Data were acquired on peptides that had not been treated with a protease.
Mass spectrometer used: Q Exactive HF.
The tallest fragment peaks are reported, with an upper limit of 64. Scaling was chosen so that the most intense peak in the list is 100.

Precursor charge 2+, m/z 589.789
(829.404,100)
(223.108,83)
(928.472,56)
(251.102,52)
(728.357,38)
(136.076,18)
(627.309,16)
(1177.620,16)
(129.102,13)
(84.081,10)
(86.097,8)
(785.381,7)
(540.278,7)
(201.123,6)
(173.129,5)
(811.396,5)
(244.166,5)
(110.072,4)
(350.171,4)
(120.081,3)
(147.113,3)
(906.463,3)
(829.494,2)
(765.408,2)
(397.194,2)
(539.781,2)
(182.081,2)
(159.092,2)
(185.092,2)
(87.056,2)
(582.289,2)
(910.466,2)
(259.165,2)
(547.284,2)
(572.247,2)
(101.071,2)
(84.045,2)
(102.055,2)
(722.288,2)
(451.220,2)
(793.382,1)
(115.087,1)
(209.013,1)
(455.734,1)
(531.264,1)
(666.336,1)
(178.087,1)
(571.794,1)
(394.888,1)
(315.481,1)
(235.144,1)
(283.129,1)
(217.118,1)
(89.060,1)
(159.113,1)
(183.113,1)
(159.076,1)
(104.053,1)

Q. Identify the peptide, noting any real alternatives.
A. {"SYVTTSTRTY": "very high, 99%"}

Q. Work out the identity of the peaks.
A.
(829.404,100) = y7
(223.108,83) = a2
(928.472,56) = y8
(251.102,52) = b2
(728.357,38) = y6
(136.076,18) = Imm-Y
(627.309,16) = y5
(1177.620,16) = none
(129.102,13) = none
(84.081,10) = none
(86.097,8) = none
(785.381,7) = none
(540.278,7) = y4
(201.123,6) = int. VT
(173.129,5) = int. VT-CO
(811.396,5) = y7-H2O
(244.166,5) = none
(110.072,4) = none
(350.171,4) = b3
(120.081,3) = none
(147.113,3) = none
(906.463,3) = none
(829.494,2) = none
(765.408,2) = none
(397.194,2) = none
(539.781,2) = none
(182.081,2) = y1
(159.092,2) = none
(185.092,2) = none
(87.056,2) = none
(582.289,2) = none
(910.466,2) = y8-H2O
(259.165,2) = none
(547.284,2) = none
(572.247,2) = none
(101.071,2) = none
(84.045,2) = none
(102.055,2) = none
(722.288,2) = none
(451.220,2) = b4
(793.382,1) = none
(115.087,1) = none
(209.013,1) = none
(455.734,1) = y8-H2O 2+
(531.264,1) = none
(666.336,1) = none
(178.087,1) = none
(571.794,1) = none
(394.888,1) = none
(315.481,1) = none
(235.144,1) = none
(283.129,1) = y2
(217.118,1) = none
(89.060,1) = none
(159.113,1) = none
(183.113,1) = int. VT-H2O
(159.076,1) = none
(104.053,1) = none

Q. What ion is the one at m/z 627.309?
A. That's y5 at m/z 627.309, in other words the last 5 residues (STRTY), charge 1+.

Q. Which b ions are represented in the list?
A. b2, b3 and b4.